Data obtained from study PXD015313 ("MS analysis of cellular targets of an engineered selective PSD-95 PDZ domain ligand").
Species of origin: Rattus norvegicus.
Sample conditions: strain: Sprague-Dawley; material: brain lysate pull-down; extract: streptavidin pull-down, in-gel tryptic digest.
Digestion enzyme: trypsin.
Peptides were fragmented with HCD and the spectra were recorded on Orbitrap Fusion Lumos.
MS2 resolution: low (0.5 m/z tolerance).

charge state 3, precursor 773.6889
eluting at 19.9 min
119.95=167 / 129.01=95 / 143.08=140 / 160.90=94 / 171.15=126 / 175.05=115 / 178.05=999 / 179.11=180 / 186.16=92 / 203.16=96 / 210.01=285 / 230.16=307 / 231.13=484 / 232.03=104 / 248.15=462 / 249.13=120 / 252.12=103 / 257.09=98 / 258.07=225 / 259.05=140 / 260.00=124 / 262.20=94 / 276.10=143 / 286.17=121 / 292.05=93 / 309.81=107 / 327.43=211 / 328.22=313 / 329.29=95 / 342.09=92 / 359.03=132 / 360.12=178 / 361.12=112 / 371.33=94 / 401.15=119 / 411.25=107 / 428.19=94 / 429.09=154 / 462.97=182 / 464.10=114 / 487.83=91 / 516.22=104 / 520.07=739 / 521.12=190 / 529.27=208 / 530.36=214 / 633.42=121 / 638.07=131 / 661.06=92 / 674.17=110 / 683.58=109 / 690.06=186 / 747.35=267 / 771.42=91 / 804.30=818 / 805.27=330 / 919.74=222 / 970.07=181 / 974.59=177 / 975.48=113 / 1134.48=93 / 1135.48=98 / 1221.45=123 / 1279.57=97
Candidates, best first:
1) QFTSSSSMK[+57.0215]GSC[+57.0215]GIGGGIGGGSSR (50%)
2) QFTSSSSM[+57.0215]KGSC[+57.0215]GIGGGIGGGSSR (15%)
3) another sequence or form (35%)
Observed mass: 2318.045 Da
Explained peaks for the first candidate: [(804.30, "y10"), (520.07, "y6"), (248.15, "a2"), (805.27, "y10 isotope"), (747.35, "y9"), (258.07, "b2-H2O"), (521.12, "y6 isotope"), (462.97, "y5"), (360.12, "b3-NH3"), (974.59, "y12"), (119.95, "imm(F)"), (276.10, "b2"), (359.03, "b3-H2O"), (638.07, "b6"), (1221.45, "y14"), (633.42, "y7"), (175.05, "y1"), (975.48, "y12 isotope"), (262.20, "y2"), (1134.48, "y13"), (487.83, "y12 2+")]